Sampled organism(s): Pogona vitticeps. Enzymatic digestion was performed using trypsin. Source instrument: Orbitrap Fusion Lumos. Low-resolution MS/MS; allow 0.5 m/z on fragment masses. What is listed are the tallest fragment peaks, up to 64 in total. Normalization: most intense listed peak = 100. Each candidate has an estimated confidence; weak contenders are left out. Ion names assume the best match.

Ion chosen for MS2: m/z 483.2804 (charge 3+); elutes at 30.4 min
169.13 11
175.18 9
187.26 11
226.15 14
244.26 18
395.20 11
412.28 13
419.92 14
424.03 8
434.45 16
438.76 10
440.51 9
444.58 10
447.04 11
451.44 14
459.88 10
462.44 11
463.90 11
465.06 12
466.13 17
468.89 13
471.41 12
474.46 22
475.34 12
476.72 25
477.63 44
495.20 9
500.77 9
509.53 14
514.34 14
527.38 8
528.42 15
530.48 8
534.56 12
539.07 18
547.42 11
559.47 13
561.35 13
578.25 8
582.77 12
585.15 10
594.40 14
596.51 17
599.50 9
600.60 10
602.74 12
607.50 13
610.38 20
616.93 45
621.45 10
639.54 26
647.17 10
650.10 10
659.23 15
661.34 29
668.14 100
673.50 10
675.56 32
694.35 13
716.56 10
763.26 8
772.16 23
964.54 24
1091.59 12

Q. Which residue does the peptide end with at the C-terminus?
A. Lysine, i.e. K.

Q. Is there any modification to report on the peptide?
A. No.

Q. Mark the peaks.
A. 244.26 y2; 412.28 y4; 610.38 y6; 434.45 y8^2; 964.54 y9; 639.54 y12^2; 668.14 y13^2; 419.92 b8^2; 226.15 y2-18; 395.20 y4-17; 477.63 parent-18^3

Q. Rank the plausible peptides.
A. LGANKPKEPTPAPK (prob. 99%)

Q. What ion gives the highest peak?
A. The peak at m/z 668.14 comes from y13^2, that is, the last 13 residues (GANKPKEPTPAPK), charge 2+.